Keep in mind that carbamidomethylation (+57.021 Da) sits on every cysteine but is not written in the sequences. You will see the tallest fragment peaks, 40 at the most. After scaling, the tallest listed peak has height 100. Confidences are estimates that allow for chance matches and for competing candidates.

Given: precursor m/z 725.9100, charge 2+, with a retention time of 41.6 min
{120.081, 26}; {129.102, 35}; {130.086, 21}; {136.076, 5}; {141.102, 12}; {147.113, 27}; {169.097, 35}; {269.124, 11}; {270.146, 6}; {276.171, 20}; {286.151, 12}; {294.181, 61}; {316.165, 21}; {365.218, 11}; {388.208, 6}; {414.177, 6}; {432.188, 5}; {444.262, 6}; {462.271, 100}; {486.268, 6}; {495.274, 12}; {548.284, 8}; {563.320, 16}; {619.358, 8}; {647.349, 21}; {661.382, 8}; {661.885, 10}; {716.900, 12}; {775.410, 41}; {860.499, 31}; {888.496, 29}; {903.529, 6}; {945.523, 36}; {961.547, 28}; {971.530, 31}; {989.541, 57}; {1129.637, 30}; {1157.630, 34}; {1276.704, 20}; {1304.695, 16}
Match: ERYVVQITPAFK
Estimated probability: 0.99
Modifications: none | Formula: C68H107N17O18 | Error: +5.1 ppm | Protein match: Protein mab-21-like 2 (MAB21L2, Q9Y586) | Residues: 164-175 | Taxon: Homo sapiens | Residues whose order the peaks leave open: Y3-V4
What each peak is: 120.081 is immonium F, 129.102 is y1-H2O, 130.086 is y1-NH3, 136.076 is immonium Y, 141.102 is int(PA-CO), 147.113 is y1, 169.097 is int(PA), 269.124 is b2-NH3, 270.146 is int(TPA), 276.171 is y2-H2O, 286.151 is b2, 294.181 is y2, 316.165 is int(PAF), 365.218 is y3, 388.208 is b6++, 432.188 is b3-NH3, 444.262 is y4-H2O, 462.271 is y4, 486.268 is b8-H2O++, 495.274 is b8++, 548.284 is b4, 563.320 is y5, 619.358 is a5, 647.349 is b5, 661.382 is y11++, 661.885 is y11++ 13C, 716.900 is prec-H2O++, 775.410 is b6, 860.499 is a7, 888.496 is b7, 903.529 is y8, 961.547 is a8, 971.530 is b8-H2O, 989.541 is b8, 1129.637 is a10, 1157.630 is b10, 1276.704 is a11, 1304.695 is b11

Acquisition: The analysed material came from Homo sapiens. The protein sample was treated with trypsin for digestion. The peptide ions were fragmented by HCD.